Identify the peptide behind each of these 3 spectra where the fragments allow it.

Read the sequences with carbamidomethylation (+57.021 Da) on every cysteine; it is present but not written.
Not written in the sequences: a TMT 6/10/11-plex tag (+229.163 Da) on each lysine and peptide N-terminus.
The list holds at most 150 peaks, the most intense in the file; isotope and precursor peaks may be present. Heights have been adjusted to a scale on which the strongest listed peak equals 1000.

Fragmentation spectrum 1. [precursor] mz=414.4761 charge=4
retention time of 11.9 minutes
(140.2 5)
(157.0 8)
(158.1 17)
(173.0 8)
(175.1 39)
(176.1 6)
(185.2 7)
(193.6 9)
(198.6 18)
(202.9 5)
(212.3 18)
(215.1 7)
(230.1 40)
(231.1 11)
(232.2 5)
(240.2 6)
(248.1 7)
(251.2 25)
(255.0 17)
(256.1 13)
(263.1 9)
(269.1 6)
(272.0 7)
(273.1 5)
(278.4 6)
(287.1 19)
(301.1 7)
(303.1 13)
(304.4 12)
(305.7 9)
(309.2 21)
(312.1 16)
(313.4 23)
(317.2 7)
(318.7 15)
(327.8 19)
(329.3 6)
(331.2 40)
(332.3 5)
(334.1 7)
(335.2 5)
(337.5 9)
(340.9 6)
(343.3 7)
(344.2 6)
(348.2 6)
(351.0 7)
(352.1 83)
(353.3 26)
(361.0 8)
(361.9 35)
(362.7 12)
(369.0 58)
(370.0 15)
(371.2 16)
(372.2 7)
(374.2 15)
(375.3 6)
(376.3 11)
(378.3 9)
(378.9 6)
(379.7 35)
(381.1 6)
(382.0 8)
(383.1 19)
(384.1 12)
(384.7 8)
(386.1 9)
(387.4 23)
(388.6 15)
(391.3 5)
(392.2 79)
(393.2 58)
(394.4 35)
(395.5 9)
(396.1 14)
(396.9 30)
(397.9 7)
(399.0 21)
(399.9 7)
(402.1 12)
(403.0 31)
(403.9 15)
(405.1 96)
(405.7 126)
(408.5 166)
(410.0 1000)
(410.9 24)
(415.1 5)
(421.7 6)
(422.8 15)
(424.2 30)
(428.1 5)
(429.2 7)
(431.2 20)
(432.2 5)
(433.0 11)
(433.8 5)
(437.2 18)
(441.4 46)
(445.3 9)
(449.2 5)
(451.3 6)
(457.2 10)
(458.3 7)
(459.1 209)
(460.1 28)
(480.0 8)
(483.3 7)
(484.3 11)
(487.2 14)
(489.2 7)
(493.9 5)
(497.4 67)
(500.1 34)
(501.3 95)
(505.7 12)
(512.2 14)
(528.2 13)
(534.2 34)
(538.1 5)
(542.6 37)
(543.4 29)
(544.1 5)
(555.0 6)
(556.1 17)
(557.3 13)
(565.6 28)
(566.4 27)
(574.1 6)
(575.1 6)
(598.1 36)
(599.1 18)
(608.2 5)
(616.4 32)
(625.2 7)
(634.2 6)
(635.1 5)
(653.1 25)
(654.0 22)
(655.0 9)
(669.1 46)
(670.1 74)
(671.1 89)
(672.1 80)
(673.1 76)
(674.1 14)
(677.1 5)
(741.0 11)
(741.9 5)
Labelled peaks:
m/z 175.1: y1 +R
m/z 331.2: y6++
m/z 379.7: y7++ +P
m/z 501.3: y9++ +SR
m/z 616.4: y11++ +TE
m/z 424.2: b2 +GH
m/z 497.4: a3
m/z 410.0: p-H2O++++
Assignment: GHTESRPSSLAQR
Probability correct: 0.90
Calculated mass: 1653.8750 Da | Mass error: +0.2 ppm | Share of listed intensity explained: 31%

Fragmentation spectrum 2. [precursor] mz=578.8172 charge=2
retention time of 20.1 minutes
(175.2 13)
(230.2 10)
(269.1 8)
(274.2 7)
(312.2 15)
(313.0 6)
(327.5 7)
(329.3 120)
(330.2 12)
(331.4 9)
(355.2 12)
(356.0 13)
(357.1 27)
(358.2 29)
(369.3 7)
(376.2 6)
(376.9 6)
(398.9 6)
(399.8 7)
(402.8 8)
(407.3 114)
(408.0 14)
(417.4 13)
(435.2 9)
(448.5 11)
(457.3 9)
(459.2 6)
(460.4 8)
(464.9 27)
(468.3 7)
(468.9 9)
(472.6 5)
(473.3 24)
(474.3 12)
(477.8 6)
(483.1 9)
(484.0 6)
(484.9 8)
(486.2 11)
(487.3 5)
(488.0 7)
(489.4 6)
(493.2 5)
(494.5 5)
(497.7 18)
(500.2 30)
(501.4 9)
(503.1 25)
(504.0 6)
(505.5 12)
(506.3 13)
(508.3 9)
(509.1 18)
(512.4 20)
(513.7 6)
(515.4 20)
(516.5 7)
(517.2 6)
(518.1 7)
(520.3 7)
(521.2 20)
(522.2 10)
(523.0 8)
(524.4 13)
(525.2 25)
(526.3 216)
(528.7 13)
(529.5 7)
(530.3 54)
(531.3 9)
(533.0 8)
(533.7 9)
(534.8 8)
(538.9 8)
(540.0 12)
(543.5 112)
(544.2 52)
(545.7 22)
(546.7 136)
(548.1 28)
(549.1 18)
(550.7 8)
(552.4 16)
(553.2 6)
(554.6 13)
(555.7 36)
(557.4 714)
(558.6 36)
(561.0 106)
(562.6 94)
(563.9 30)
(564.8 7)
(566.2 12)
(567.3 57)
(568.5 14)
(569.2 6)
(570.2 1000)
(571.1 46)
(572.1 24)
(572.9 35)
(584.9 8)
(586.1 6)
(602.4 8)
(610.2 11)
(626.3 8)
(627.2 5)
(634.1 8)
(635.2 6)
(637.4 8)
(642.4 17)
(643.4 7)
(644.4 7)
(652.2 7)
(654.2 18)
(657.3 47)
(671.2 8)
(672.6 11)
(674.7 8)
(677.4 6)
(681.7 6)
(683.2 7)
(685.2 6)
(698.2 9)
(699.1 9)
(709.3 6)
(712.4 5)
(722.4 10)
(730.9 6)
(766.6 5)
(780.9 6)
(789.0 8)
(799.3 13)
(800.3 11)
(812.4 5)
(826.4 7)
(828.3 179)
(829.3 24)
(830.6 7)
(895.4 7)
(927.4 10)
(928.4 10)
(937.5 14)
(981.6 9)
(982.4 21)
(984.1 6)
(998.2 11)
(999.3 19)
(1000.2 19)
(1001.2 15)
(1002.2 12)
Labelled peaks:
m/z 329.3: y3 +PGR
m/z 358.2: b1 +Q
m/z 543.5: b3 +QG
m/z 828.3: b6 +VGE
m/z 982.4: b8 +PG
m/z 525.2: b3-H2O
m/z 526.3: b3-NH3
m/z 570.2: p-H2O++
m/z 829.3: b6 13C
Assignment: QQGVGEPGR
Probability correct: 0.50
Alternatives: something unlisted - 0.50

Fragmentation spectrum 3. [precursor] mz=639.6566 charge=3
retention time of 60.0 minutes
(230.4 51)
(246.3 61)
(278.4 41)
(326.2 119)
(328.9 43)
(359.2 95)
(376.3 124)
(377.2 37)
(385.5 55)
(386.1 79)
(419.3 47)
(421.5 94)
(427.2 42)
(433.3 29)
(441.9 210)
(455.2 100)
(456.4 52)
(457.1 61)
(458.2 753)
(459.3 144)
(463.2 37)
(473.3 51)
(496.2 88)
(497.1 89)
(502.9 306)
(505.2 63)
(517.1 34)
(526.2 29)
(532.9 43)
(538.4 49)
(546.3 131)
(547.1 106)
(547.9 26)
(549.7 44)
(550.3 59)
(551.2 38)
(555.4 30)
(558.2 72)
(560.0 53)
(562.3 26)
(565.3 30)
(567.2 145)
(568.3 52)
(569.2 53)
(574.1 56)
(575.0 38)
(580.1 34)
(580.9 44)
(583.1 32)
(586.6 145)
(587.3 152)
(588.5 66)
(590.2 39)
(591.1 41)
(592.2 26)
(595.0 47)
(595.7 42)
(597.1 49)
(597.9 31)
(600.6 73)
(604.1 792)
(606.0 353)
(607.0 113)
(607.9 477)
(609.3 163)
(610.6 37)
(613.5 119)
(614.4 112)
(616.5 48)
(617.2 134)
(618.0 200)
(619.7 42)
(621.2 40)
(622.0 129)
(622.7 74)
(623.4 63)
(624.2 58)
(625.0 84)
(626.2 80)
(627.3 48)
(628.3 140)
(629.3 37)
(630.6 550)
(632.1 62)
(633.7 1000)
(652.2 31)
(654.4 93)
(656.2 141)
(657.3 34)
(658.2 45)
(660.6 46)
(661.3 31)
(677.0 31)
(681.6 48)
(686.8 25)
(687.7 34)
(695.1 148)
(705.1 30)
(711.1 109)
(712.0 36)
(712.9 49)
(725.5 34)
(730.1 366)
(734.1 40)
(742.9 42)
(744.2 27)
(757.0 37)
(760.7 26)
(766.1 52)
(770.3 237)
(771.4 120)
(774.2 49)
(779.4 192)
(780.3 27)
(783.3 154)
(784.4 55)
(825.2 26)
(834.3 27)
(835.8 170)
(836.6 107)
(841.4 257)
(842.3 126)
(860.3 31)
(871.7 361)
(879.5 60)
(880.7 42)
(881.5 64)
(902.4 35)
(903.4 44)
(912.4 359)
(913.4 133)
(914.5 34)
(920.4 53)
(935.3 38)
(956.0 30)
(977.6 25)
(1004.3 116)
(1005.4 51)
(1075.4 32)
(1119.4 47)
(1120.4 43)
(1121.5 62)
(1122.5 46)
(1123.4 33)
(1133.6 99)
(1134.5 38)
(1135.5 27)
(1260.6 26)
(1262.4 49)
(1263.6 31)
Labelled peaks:
m/z 376.3: y1 +K
m/z 744.2: y5
m/z 902.4: y7 +SA
m/z 770.3: b5
m/z 841.4: b6 +A
m/z 587.3: b10++
m/z 1260.6: b11 +S
m/z 630.6: b11++
m/z 617.2: y12-H3PO4++
m/z 622.0: b11-H2O++
m/z 359.2: y1-NH3 or y6-H3PO4++
m/z 633.7: p-H2O+++
m/z 377.2: y1 13C
m/z 842.3: b6 13C
Assignment: VPCLAASSSASGGS[+79.9663]K
Probability correct: 0.20
Alternatives: VPCLAASSSAS[+79.9663]GGSK - 0.15; something unlisted - 0.65
Same sequence; the site is what is uncertain.

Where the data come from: Organism(s): Mus musculus. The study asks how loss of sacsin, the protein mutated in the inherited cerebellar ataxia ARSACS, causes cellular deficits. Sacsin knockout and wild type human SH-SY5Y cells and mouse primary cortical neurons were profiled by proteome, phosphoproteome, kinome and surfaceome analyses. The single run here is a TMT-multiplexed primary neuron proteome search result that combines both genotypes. The protein sample was treated with trypsin for digestion. Fragmentation | CID. Fragment masses are of low resolution, good to about 0.5 m/z.